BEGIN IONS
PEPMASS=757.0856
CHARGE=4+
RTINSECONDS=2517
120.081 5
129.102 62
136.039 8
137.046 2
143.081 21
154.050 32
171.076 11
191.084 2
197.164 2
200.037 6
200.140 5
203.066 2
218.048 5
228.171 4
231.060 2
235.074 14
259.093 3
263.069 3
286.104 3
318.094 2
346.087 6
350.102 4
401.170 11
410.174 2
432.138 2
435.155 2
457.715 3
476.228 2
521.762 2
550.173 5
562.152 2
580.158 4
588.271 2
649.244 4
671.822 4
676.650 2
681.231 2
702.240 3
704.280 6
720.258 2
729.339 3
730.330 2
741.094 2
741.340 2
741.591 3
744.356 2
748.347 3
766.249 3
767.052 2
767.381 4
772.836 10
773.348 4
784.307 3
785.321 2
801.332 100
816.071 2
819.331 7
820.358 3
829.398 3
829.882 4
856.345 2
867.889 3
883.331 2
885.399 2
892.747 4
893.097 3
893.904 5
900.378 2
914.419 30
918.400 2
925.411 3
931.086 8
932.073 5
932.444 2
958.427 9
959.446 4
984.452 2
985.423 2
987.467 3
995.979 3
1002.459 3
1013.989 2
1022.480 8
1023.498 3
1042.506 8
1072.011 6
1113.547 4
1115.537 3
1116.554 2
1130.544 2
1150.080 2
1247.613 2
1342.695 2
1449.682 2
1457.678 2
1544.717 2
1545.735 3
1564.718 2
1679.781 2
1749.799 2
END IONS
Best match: SM[+15.9949]DDDFGVVKEEISDDNAKLPC[+125.0477]FN[-17.0265]GR
Confidence: doubtful
Annotation:
476.23	y4
704.28	y5
801.33	y6
401.17	y6^2
914.42	y7
457.72	y7^2
1042.51	y8
521.76	y8^2
1113.55	y9
671.82	y11^2
729.34	y12^2
772.84	y13^2
829.40	y14^2
893.90	y15^2
958.43	y16^2
1022.48	y17^2
1072.01	y18^2
767.05	y20^3
816.07	y21^3
892.75	y23^3
931.09	y24^3
235.07	b2
350.10	b3
580.16	b5
883.33	b8
741.34	b13^2
932.07	b24^3
784.31	y6-17
885.40	y15-17^2
171.08	b2-64
286.10	b3-64
562.15	b5-18
766.25	b7-18
200.14	internal-AK
203.07	internal-SD
228.17	internal-VK
231.06	internal-DD
259.09	internal-EE
263.07	internal-M[+15.9949]D
318.09	internal-SDD
346.09	internal-DDD
432.14	internal-SDDN
120.08	Imm-F
767.38	y20^3 13C

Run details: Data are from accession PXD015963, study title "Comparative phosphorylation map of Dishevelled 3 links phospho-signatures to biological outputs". organism=Homo sapiens. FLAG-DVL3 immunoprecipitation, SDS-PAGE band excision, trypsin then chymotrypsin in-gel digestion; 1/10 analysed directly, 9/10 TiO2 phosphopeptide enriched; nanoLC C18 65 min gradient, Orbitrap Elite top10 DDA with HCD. The sample: strain: HEK293T; material: cells, anti-FLAG immunoprecipitate (DVL3 gel band); genotype: FLAG-DVL3 overexpression; treatment: TTBK2 co-expression; extract: unenriched digest. The digestion used trypsin. The instrument in this experiment was LTQ Orbitrap Elite; ions were fragmented by HCD.